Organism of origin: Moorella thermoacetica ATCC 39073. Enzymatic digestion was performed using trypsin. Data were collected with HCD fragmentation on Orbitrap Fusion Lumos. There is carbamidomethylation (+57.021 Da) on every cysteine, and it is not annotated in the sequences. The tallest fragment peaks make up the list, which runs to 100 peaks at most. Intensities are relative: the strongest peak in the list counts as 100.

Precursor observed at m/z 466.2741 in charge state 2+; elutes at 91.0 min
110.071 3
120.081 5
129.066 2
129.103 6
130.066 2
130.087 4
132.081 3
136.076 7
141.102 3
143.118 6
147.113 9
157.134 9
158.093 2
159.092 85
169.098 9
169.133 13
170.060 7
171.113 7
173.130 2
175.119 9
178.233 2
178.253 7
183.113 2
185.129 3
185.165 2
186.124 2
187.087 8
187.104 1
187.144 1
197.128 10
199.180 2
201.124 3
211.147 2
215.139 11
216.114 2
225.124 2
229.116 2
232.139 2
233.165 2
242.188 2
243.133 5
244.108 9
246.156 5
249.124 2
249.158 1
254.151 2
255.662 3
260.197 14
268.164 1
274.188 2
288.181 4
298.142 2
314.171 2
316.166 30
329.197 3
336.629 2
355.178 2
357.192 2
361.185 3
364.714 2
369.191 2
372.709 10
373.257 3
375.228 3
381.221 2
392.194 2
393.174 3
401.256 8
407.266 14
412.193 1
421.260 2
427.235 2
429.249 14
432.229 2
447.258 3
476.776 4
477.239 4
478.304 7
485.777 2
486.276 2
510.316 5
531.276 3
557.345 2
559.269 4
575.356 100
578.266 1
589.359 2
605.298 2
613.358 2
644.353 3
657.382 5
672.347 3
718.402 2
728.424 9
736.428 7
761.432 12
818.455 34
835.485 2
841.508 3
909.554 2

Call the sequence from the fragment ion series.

For the precursor at m/z 466.2741 in charge state 2+, the neutral mass is 930.534 Da.

With water plus a proton (19.018) as the starting point, the y ladder from the C-terminus reads:
y1 147.113: +128.095 = K
y2 260.197: +113.084 = L/I
y3 407.266: +147.069 = F
y4 478.304: +71.038 = A
y5 575.356: +97.052 = P
y6 761.432: +186.076 = W
y7 818.455: +57.023 = G
Gap between the last y ion and the whole peptide (MH+): 113.09 = L/I

b series, read from the N-terminus, starting from a proton (1.007):
b2 171.113: +170.106 = possibly A + V, or G + L/I
b3 357.192: +186.079 = W
b? 672.347: +315.155 = an unresolved gap
From: last b ion; to: whole peptide (MH+ - H2O); difference: 241.18 = possibly K + L/I

The peptide in the match is LGWPAFLK, at 930.533 Da by calculation. Note that the steps do not separate L from I.

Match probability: 99%
Fragment assignments: imm. F at 120.081, y1-H2O at 129.103, y1-NH3 at 130.087, int. PA-CO at 141.102, a2 at 143.118, y1 at 147.113, imm. W at 159.092, int. PA at 169.098, b2 at 171.113, int. GW-CO at 216.114, y2-H2O at 242.188, int. GW at 244.108, y2 at 260.197, y5(2+) at 288.181, int. PAF at 316.166, a3 at 329.197, int. WPA at 355.178, b3 at 357.192, y6-NH3(2+) at 372.709, y6(2+) at 381.221, y3 at 407.266, int. PAFL at 429.249, y4 at 478.304, y5 at 575.356, a6 at 644.353, b6 at 672.347, y6 at 761.432, y7 at 818.455
Probably mixed in: ELAIELAFHVVR [z=3] - y1 at 175.119, b2 at 243.133, y2 at 274.188, b3 at 314.171, y3 at 373.257, y4 at 510.316, y5 at 657.382, y6 at 728.424, y7 at 841.508